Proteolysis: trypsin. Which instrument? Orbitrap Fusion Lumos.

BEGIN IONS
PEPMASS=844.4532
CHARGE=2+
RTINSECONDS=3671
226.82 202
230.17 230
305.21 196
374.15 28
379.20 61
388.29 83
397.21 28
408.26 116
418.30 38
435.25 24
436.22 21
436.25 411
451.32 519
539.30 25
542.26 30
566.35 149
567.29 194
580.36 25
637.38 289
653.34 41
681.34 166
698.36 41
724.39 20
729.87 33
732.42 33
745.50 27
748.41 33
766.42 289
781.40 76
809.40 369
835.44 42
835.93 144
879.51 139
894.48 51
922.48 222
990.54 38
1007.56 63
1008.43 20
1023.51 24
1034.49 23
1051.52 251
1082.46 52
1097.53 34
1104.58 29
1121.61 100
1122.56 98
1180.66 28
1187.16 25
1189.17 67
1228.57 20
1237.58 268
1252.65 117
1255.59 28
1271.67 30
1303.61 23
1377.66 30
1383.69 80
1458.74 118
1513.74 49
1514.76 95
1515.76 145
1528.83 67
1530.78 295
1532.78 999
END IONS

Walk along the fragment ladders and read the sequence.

For the precursor at m/z 844.4532 in charge state 2+, the neutral mass is 1686.892 Da.

Reading the y ions from the C-terminus, with water plus a proton (19.018) as the start:
y1 451.32: +432.30 = K(+304.21)
y2 566.35: +115.03 = D
y3 637.38: +71.03 = A
y4 766.42: +129.04 = E
y5 879.51: +113.09 = L/I
y6 1007.56: +128.05 = Q
y7 1121.61: +114.05 = N
y8 1252.65: +131.04 = M
Mass difference, last y ion to MH+: 435.25 = M with the terminal +304.21

b series, read from the N-terminus, beginning at a proton (1.007):
b1 436.25: +435.24 = M with the terminal +304.21
b2 567.29: +131.04 = M
b3 681.34: +114.05 = N
b4 809.40: +128.06 = Q
b5 922.48: +113.08 = L/I
b6 1051.52: +129.04 = E
b7 1122.56: +71.04 = A
b8 1237.58: +115.02 = D
MH+ minus water minus the last b ion: 432.31 = K(+304.21)

The match is the peptide [TMTpro]-MMNQIEADK[TMTpro]. Its calculated mass is 1686.893 Da. Caveat: nothing in these steps tells L from I.

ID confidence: 0.99
Marked peaks: 451.32 is y1 +K[TMTpro] | 566.35 is y2 +D | 637.38 is y3 +A | 766.42 is y4 +E | 879.51 is y5 +I | 1007.56 is y6 +Q | 1121.61 is y7 +N | 1252.65 is y8 +M | 436.25 is b1 +[TMTpro]-M | 567.29 is b2 +M | 681.34 is b3 +N | 809.40 is b4 +Q | 922.48 is b5 +I | 1051.52 is b6 +E | 1122.56 is b7 +A | 1237.58 is b8 +D | 748.41 is y4-H2O | 990.54 is y6-NH3 | 1104.58 is y7-NH3 | 1034.49 is b6-NH3 | 408.26 is a1 | 539.30 is a2 | 653.34 is a3 | 781.40 is a4 | 894.48 is a5 | 835.44 is parent-H2O²⁺ | 835.93 is parent-NH3²⁺ | 374.15 is internal MNQ | 305.21 is tag ion